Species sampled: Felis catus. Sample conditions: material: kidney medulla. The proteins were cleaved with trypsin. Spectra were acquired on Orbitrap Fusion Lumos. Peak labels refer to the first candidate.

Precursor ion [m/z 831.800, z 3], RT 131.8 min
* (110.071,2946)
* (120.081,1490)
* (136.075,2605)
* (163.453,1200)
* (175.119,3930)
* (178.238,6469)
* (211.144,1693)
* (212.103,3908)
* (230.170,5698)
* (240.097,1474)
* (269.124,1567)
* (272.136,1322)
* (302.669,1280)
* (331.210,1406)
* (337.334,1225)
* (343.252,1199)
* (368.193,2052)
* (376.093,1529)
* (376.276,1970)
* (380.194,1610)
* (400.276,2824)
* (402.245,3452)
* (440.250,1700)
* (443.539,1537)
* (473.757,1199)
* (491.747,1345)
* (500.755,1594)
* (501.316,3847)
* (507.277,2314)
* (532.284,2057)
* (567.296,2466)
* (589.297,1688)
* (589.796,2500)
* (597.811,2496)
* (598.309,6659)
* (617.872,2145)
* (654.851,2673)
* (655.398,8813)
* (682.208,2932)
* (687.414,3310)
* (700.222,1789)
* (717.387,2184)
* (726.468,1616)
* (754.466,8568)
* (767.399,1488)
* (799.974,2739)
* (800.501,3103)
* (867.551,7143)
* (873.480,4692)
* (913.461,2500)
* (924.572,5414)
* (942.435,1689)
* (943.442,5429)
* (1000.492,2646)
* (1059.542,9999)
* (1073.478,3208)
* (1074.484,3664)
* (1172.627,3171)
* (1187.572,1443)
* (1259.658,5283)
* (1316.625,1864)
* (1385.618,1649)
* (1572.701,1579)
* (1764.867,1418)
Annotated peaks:
* 175.119 = y1
* 230.170 = whole tag
* 269.124 = internal GPN
* 331.210 = y3
* 368.193 = internal GPNV
* 400.276 = b2
* 655.398 = b5
* 717.387 = y7
* 726.468 = a6
* 754.466 = b6
* 867.551 = b7
* 873.480 = y9
* 924.572 = b8
* 1059.542 = y11
* 1172.627 = y12
* 1259.658 = y13
Peptide call: (tmt)-VAPSAVLGPNVSIGEGVTVGEGVR
Confidence in the match: 0.99
Molecular formula: C106[13C]4H186N29[15N]O35 | Matched intensity: 39% | Organism: Felis catus